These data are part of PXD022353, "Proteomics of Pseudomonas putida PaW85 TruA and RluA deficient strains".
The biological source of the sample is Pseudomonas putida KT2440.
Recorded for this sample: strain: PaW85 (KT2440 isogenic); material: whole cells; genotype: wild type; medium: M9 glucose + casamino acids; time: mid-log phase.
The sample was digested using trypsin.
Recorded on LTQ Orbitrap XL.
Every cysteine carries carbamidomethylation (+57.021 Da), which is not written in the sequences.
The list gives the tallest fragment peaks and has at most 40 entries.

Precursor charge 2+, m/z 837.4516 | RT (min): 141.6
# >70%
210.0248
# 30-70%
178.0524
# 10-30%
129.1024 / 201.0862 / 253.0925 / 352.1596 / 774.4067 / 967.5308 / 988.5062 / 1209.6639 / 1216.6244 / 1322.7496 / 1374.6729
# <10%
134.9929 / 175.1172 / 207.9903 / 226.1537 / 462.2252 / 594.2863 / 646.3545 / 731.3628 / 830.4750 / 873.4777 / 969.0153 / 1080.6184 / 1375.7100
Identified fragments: 175.12 y1 | 253.09 b2 | 352.16 b3 | 594.29 b5 | 830.48 y8 | 967.53 y9 | 1080.62 y10 | 1209.66 y11 | 1322.75 y12
Candidate peptides:
#1 DHVLELHSVLLGGER: 99%
Modified residues: none; Precursor error: -0.6 ppm; Explained intensity: 32%; Bonds covered: 7 of 14; Protein: D-2-hydroxyglutarate dehydrogenase (ydiJ, Q88EH0); Position in protein: 174-188; Taxon: Pseudomonas putida